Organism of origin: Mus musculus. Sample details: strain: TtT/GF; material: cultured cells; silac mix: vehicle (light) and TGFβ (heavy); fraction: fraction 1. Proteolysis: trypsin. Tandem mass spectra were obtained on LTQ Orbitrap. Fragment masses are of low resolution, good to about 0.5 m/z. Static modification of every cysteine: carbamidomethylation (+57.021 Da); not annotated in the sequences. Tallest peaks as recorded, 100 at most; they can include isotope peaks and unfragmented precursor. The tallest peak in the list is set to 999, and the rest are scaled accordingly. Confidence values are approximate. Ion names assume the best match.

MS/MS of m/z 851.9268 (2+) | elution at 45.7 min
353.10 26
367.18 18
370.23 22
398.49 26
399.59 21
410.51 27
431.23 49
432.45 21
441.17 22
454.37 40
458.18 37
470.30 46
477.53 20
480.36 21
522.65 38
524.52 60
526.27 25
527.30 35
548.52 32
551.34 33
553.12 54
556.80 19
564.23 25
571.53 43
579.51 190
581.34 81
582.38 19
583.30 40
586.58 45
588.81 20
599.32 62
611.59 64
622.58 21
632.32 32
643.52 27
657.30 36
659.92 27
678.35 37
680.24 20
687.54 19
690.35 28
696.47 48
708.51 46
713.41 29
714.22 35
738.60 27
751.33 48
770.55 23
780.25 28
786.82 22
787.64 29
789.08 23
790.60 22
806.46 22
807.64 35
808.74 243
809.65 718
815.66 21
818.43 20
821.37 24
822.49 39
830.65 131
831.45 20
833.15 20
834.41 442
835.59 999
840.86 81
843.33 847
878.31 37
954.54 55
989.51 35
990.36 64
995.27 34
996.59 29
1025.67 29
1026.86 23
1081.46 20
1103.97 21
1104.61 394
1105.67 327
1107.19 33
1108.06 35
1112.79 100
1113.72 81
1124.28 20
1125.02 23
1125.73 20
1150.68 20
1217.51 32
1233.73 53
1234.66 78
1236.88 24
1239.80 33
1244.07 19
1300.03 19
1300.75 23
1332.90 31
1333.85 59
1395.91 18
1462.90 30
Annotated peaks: 579.51 [y5] | 708.51 [y6 +E] | 1104.61 [y10] | 1233.73 [y11 +E] | 470.30 [b4] | 599.32 [b5 +E] | 696.47 [b6 +P] | 989.51 [y9-H2O] | 581.34 [b5-H2O] | 678.35 [b6-H2O] | 843.33 [prec-H2O^2] | 1105.67 [y10 M+1]
Best match: QLEVEPEGLEPEAEK(+6) - 0.99
Chemical formula: C67[13C]6H117N17O29; Theoretical neutral mass: 1701.8404 Da; Mass error: -0.8 ppm; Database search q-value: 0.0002; Measured neutral mass: 1701.839 Da; Residues the ladder does not order: Q1-V4, E7-L9, P11-K15